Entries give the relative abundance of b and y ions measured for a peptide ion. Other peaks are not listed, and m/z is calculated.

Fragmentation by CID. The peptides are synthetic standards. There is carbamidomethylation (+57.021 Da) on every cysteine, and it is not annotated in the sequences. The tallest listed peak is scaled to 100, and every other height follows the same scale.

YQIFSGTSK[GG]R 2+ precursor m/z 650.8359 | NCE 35
- 292.129 : 81.0 (b2)
- 405.213 : 34.0 (b3)
- 417.257 : 6.0 (y2)
- 504.289 : 12.0 (y3)
- 505.275 : 11.0 (y8++)
- 552.282 : 11.0 (b4)
- 569.304 : 5.0 (y9++)
- 605.337 : 14.0 (y4)
- 639.314 : 9.0 (b5)
- 662.358 : 39.0 (y5)
- 696.335 : 2.0 (b6)
- 749.390 : 61.0 (y6)
- 797.383 : 3.0 (b7)
- 884.415 : 1.0 (b8)
- 896.458 : 100.0 (y7)
- 1009.543 : 81.0 (y8)
- 1126.553 : 5.0 (b9)

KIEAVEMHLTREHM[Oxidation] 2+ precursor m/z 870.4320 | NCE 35
- 303.112 : 4.0 (y2)
- 371.229 : 4.0 (b3)
- 432.155 : 3.0 (y3)
- 442.266 : 3.0 (b4)
- 541.334 : 9.0 (b5)
- 588.256 : 10.0 (y4)
- 600.268 : 2.0 (y9++)
- 649.803 : 3.0 (y10++)
- 654.858 : 3.0 (b11++)
- 670.377 : 10.0 (b6)
- 685.321 : 7.0 (y11++)
- 689.304 : 22.0 (y5)
- 719.380 : 5.0 (b12++)
- 749.842 : 20.0 (y12++)
- 787.909 : 100.0 (b13++)
- 801.417 : 13.0 (b7)
- 802.388 : 20.0 (y6)
- 806.385 : 33.0 (y13++)
- 938.476 : 17.0 (b8)
- 939.447 : 30.0 (y7)
- 1051.560 : 24.0 (b9)
- 1070.487 : 23.0 (y8)
- 1152.608 : 11.0 (b10)
- 1199.530 : 26.0 (y9)
- 1298.598 : 8.0 (y10)
- 1308.709 : 12.0 (b11)
- 1369.635 : 10.0 (y11)
- 1437.752 : 19.0 (b12)
- 1498.678 : 3.0 (y12)
- 1574.811 : 3.0 (b13)

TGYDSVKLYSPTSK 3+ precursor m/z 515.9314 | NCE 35
- 159.076 : 6.0 (b2)
- 216.626 : 2.0 (y4++)
- 234.145 : 1.0 (y2)
- 260.142 : 2.0 (y5++)
- 322.140 : 5.0 (b3)
- 335.193 : 1.0 (y3)
- 341.674 : 2.0 (y6++)
- 376.185 : 1.0 (b7++)
- 398.216 : 4.0 (y7++)
- 432.245 : 9.0 (y4)
- 437.167 : 5.0 (b4)
- 462.263 : 6.0 (y8++)
- 519.277 : 2.0 (y5)
- 555.314 : 21.0 (y10++)
- 612.827 : 69.0 (y11++)
- 623.267 : 5.0 (b6)
- 656.825 : 1.0 (b12++)
- 682.341 : 14.0 (y6)
- 694.359 : 100.0 (y12++)
- 722.870 : 85.0 (y13++)
- 751.362 : 5.0 (b7)
- 795.425 : 8.0 (y7)
- 864.446 : 3.0 (b8)

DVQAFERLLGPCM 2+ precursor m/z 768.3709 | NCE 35
- 310.089 : 4.0 (y2)
- 407.142 : 18.0 (y3)
- 464.163 : 58.0 (y4)
- 577.247 : 8.0 (y5)
- 661.323 : 2.0 (y11++)
- 690.309 : 4.0 (b6)
- 693.845 : 5.0 (b12++)
- 846.432 : 5.0 (y7)
- 959.495 : 9.0 (b8)
- 975.475 : 3.0 (y8)
- 1072.579 : 100.0 (b9)
- 1122.543 : 2.0 (y9)
- 1129.600 : 28.0 (b10)

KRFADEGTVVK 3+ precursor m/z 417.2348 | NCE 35
- 147.113 : 21.8 (y1)
- 173.128 : 3.8 (y3++)
- 223.652 : 2.6 (y4++)
- 246.181 : 21.8 (y2)
- 252.158 : 6.4 (b4++)
- 285.203 : 2.6 (b2)
- 309.672 : 76.9 (b5++)
- 316.684 : 2.6 (y6++)
- 345.250 : 20.5 (y3)
- 374.193 : 21.8 (b6++)
- 402.704 : 37.2 (b7++)
- 409.716 : 3.8 (y8++)
- 432.272 : 2.6 (b3)
- 446.297 : 16.7 (y4)
- 453.227 : 6.4 (b8++)
- 483.251 : 5.1 (y9++)
- 502.762 : 38.5 (b9++)
- 503.319 : 100.0 (y5)
- 552.296 : 94.9 (b10++)
- 561.301 : 68.0 (y10++)
- 618.336 : 7.7 (b5)
- 632.361 : 47.4 (y6)
- 747.378 : 9.0 (b6)
- 1004.516 : 3.8 (b9)

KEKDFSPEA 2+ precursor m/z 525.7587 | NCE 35
- 219.098 : 2.9 (y2)
- 258.145 : 2.9 (b2)
- 316.150 : 52.2 (y3)
- 386.240 : 5.8 (b3)
- 403.182 : 14.5 (y4)
- 416.714 : 8.7 (b7++)
- 461.711 : 2.9 (y8++)
- 481.235 : 100.0 (b8++)
- 501.267 : 11.6 (b4)
- 550.251 : 2.9 (y5)
- 648.335 : 11.6 (b5)
- 665.278 : 1.4 (y6)
- 735.367 : 49.3 (b6)
- 793.373 : 8.7 (y7)
- 832.420 : 2.9 (b7)
- 922.415 : 21.7 (y8)

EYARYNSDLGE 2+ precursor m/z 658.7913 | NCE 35
- 205.082 : 32.6 (y2)
- 293.113 : 3.3 (b2)
- 318.166 : 26.1 (y3)
- 342.161 : 2.2 (b5++)
- 364.150 : 2.2 (b3)
- 433.193 : 15.2 (y4)
- 442.698 : 7.6 (b7++)
- 477.220 : 5.4 (y8++)
- 500.212 : 12.0 (b8++)
- 512.738 : 8.7 (y9++)
- 520.225 : 43.5 (y5)
- 556.754 : 66.3 (b9++)
- 585.265 : 76.1 (b10++)
- 594.270 : 20.7 (y10++)
- 634.268 : 20.7 (y6)
- 683.315 : 14.1 (b5)
- 797.331 : 50.0 (y7)
- 884.390 : 21.7 (b7)
- 953.432 : 19.6 (y8)
- 999.417 : 45.7 (b8)
- 1024.469 : 21.7 (y9)
- 1112.501 : 100.0 (b9)
- 1169.522 : 23.9 (b10)
- 1187.533 : 3.3 (y10)

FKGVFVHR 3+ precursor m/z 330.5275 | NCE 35
- 156.593 : 12.0 (y2++)
- 175.119 : 12.0 (y1)
- 206.127 : 7.0 (y3++)
- 276.171 : 34.0 (b2)
- 279.661 : 30.0 (y4++)
- 290.168 : 3.0 (b5++)
- 312.178 : 52.0 (y2)
- 339.702 : 1.0 (b6++)
- 357.706 : 100.0 (y6++)
- 408.232 : 13.0 (b7++)
- 411.246 : 24.0 (y3)
- 421.753 : 24.0 (y7++)
- 432.261 : 5.0 (b4)
- 558.315 : 17.0 (y4)
- 579.329 : 12.0 (b5)

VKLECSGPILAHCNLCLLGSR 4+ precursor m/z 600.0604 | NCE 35
- 175.119 : 1.0 (y1)
- 216.632 : 4.0 (y4++)
- 262.151 : 2.0 (y2)
- 273.174 : 2.0 (y5++)
- 319.172 : 58.0 (y3)
- 353.189 : 5.0 (y6++)
- 387.694 : 2.0 (b7++)
- 409.731 : 2.0 (y7++)
- 432.257 : 44.0 (y4)
- 434.213 : 1.0 (y11+++)
- 436.221 : 2.0 (b8++)
- 470.297 : 1.0 (b4)
- 471.908 : 2.0 (y12+++)
- 489.248 : 1.0 (b13+++)
- 492.763 : 4.0 (b9++)
- 509.603 : 2.0 (y13+++)
- 527.262 : 10.0 (b14+++)
- 541.953 : 8.0 (y14+++)
- 545.341 : 31.0 (y5)
- 546.768 : 11.0 (y9++)
- 549.305 : 8.0 (b10++)
- 564.957 : 25.0 (b15+++)
- 618.300 : 16.0 (b16+++)
- 643.315 : 3.0 (y17+++)
- 650.816 : 7.0 (y11++)
- 653.353 : 1.0 (b12++)
- 655.995 : 44.0 (b17+++)
- 686.329 : 1.0 (y18+++)
- 693.690 : 100.0 (b18+++)
- 705.371 : 18.0 (y6)
- 707.358 : 12.0 (y12++)
- 712.697 : 2.0 (b19+++)
- 717.360 : 2.0 (b6)
- 724.024 : 4.0 (y19+++)
- 733.368 : 2.0 (b13++)
- 741.708 : 2.0 (b20+++)
- 763.900 : 3.0 (y13++)
- 766.722 : 2.0 (y20+++)
- 774.381 : 5.0 (b7)
- 790.390 : 35.0 (b14++)
- 812.427 : 8.0 (y14++)
- 840.937 : 1.0 (y15++)
- 846.932 : 36.0 (b15++)
- 926.947 : 41.0 (b16++)
- 983.489 : 63.0 (b17++)
- 984.518 : 29.0 (b9)